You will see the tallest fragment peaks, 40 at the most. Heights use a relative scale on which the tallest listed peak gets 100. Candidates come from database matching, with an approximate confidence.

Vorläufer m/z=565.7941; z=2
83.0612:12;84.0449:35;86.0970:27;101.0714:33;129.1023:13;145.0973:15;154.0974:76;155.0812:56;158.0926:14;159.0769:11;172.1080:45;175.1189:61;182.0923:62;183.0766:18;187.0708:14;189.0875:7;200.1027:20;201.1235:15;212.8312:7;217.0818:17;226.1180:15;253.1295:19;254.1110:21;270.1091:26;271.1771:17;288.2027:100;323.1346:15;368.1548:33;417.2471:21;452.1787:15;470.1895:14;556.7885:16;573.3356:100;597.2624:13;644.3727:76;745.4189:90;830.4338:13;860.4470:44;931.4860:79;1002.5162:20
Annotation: {"175.12": "y1 +R", "830.43": "y8", "158.09": "y1-17", "155.08": "b2-18", "145.10": "a2", "556.79": "precursor-18^2", "84.04": "Imm-E-18", "86.10": "Imm-L/I", "101.07": "Imm-Q"}
Best hit: TAQVIEDAAGR
Estimated probability: 60%
Competing matches: another sequence or form, probability 40%

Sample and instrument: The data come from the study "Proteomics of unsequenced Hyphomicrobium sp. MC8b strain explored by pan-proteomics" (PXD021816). organism=Hyphomicrobium sp. MC8b. Recorded for this sample: strain: MC8b; material: cells; medium: mineral minimal medium; time: exponential phase; genome: PRJEB40967. Cleaved with trypsin. MS/MS acquired on Q Exactive HF.